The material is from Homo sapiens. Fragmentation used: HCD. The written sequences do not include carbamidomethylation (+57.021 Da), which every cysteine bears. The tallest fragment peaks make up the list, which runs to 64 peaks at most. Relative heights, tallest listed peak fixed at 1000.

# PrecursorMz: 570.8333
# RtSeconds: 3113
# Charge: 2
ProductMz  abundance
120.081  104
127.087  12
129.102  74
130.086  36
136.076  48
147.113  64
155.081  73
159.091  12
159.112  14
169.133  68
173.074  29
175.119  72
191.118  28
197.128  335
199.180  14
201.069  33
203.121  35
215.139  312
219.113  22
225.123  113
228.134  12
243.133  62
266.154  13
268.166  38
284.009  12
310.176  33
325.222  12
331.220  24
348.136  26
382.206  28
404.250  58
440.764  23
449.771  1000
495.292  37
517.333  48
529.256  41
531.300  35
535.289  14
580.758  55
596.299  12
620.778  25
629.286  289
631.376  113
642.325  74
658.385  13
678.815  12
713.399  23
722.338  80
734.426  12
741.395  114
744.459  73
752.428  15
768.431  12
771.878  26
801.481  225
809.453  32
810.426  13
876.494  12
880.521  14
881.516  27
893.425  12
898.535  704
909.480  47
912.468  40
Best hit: [+42.0106]-SLPGLNLGSLK
How sure: very strong
PTMs: acetylation on the N-terminus
Theoretical neutral mass: 1139.6550 Da
Backbone bonds with an ion: 7 of 10
Source protein: Complexin-3 (CPLX3, Q8WVH0)
Protein positions: 128-138
Measured neutral mass: 1139.652 Da
Stretches of unproven order: S1-L2, G8-L10
Peak assignments: y9++ at 449.771, y9 at 898.535, a2 at 215.139, y8 at 801.481, y6 at 631.376, b2-H2O at 225.123, y1-H2O at 129.102, y7 at 744.459, internal PG at 155.081, y1 at 147.113, b2 at 243.133, y4 at 404.250, y5 at 517.333, internal LPG at 268.166, internal PGLNL at 495.292, y1-NH3 at 130.086, internal PGLN at 382.206, y9-H2O++ at 440.764, y9-H2O at 880.521, internal PG-CO at 127.087, internal LN at 228.134